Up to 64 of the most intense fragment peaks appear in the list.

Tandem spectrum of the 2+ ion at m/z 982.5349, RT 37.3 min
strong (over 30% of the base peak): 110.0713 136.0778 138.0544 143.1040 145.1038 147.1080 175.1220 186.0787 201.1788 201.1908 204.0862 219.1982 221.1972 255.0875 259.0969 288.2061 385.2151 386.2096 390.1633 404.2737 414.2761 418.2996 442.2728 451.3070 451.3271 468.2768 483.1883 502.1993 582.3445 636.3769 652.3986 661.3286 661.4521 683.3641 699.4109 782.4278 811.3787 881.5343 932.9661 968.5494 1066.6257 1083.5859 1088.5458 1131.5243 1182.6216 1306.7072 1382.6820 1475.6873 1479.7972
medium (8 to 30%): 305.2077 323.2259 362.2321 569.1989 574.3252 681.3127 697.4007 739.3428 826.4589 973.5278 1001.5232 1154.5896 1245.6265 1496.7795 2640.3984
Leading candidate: (itraq8)-YSQVVSN(deam)ALDMK(itraq8) [0.85]
Calculated mass: 1963.0546 Da
Peaks accounted for: {"136.0778": "imm(Y)", "451.3271": "y1", "468.2768": "b1", "683.3641": "b3", "782.4278": "b4", "968.5494": "b6", "973.5278": "precursor-H2O²⁺", "1083.5859": "y7", "1154.5896": "b8", "1182.6216": "y8", "1496.7795": "y11"}

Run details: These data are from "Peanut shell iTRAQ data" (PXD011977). Organism: Arachis hypogaea. Sample conditions: run type: fraction series; material: shell; extract: high-pH reversed-phase peptide fraction; itraq channels: mixed treatment conditions. Digestion was done with trypsin. MS instrument: TripleTOF 5600.